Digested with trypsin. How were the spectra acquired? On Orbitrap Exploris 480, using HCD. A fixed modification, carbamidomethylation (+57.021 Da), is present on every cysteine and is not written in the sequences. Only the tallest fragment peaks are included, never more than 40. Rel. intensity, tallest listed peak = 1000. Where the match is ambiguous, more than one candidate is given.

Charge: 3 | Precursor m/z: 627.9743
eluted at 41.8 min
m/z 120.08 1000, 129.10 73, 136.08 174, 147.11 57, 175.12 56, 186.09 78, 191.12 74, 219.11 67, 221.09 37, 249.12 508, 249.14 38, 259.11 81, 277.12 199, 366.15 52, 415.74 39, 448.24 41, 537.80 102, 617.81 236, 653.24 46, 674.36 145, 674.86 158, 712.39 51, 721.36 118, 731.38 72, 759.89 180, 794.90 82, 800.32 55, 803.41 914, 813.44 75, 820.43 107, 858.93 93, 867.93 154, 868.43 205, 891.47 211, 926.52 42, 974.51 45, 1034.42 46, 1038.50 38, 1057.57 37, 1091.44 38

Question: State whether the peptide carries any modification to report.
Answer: The answer is no.

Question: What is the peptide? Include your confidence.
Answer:
* FESGNLCMITGGRNLGR	0.99

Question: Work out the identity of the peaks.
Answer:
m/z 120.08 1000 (immonium F), 129.10 73 (?), 136.08 174 (?), 147.11 57 (?), 175.12 56 (y1), 186.09 78 (?), 191.12 74 (?), 219.11 67 (?), 221.09 37 (?), 249.12 508 (a2), 249.14 38 (?), 259.11 81 (b2-H2O), 277.12 199 (b2), 366.15 52 (?), 415.74 39 (y8^2+), 448.24 41 (?), 537.80 102 (y10^2+), 617.81 236 (y11^2+), 653.24 46 (?), 674.36 145 (y12^2+), 674.86 158 (y12^2+ iso1), 712.39 51 (y7-NH3), 721.36 118 (?), 731.38 72 (y13^2+), 759.89 180 (y14^2+), 794.90 82 (y15-NH3^2+), 800.32 55 (?), 803.41 914 (y15^2+), 813.44 75 (y8-NH3), 820.43 107 (?), 858.93 93 (y16-H2O^2+), 867.93 154 (y16^2+), 868.43 205 (y16^2+ iso1), 891.47 211 (?), 926.52 42 (y9-NH3), 974.51 45 (?), 1034.42 46 (?), 1038.50 38 (?), 1057.57 37 (y10-NH3), 1091.44 38 (?)